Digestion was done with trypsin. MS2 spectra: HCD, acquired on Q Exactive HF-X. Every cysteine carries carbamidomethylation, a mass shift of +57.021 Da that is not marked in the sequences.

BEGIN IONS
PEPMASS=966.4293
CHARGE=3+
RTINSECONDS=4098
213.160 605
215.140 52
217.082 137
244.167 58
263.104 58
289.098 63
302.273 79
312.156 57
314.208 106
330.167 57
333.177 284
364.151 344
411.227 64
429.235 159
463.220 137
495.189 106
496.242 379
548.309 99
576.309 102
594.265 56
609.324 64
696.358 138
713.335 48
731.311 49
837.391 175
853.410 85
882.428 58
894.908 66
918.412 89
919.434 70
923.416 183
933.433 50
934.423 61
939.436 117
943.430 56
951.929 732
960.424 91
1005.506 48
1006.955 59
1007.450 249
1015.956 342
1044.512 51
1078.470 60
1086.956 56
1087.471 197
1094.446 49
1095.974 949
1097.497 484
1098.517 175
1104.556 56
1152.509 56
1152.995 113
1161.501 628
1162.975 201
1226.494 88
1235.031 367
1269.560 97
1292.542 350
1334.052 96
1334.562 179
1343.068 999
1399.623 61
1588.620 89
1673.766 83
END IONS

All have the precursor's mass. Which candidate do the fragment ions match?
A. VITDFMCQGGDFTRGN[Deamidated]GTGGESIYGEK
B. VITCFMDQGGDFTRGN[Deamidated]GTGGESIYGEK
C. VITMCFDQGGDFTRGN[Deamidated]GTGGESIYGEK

It is A, VITDFMCQGGDFTRGN[Deamidated]GTGGESIYGEK. The b and y ion matches total 24 for A, 20 for B and 20 for C.

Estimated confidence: confident
Fragment annotation:
y25(2+)	1343.068
y21(2+)	1095.974
y19(2+)	951.929
y22(2+)	1161.501
b2	213.160
y4	496.242
y23(2+)	1235.031
y24(2+)	1292.542
int(TDF)	364.151
y20(2+)	1015.956
y3	333.177
y20-17(2+)	1007.450
y21-17(2+)	1087.471
y18(2+)	923.416
y25-17(2+)	1334.562
y16(2+)	837.391
b4	429.235
y6	696.358
int(IYGE)	463.220
int(TD)	217.082
y9	939.436
y22-17(2+)	1152.995
int(TDFM)	495.189
b3	314.208
b5	576.309
a5	548.309
y13	1269.560
y25-18(2+)	1334.052
precursor-18(3+)	960.424
y16	1673.766
y17(2+)	894.908
y5	609.324
b4-18	411.227
int(CQ)	289.098
y26(2+)	1399.623
y20-18(2+)	1006.955
y8	882.428
int(DF)	263.104
int(ITD-18)	312.156
int(ITD)	330.167
y21-18(2+)	1086.956
int(IT)	215.140
y14(2+)	713.335